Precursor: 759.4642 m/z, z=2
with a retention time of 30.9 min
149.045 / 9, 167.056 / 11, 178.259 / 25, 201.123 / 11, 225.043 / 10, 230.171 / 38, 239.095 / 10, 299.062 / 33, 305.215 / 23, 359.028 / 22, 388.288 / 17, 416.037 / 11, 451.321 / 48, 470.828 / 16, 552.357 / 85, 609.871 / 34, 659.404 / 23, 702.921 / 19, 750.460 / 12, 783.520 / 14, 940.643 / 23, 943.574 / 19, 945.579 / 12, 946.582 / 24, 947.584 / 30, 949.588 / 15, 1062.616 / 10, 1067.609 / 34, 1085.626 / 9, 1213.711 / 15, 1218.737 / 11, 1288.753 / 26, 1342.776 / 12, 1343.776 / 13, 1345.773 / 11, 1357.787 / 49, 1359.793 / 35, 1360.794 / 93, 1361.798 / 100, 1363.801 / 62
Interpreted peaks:
  451.32 y1 +K[TMTpro]
  940.64 y3 +GK[TMTpro]
  552.36 y4^2 +Y
  1218.74 y5 +D
  609.87 y5^2
  659.40 y6^2 +V
  702.92 y7^2 +S
  201.12 b2 +LS
  1067.61 b7
  750.46 p-18^2
  305.22 tag ion
Possible sequences:
- LSVDYGK[TMTpro]K[TMTpro] 99%
Bonds covered: 6 of 7; Stretches of unproven order: G6-K7

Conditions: Sample: Mus musculus. Sample conditions: material: heart. Peptides were generated by digestion with trypsin. Precursors were fragmented using HCD; instrument: Orbitrap Fusion Lumos.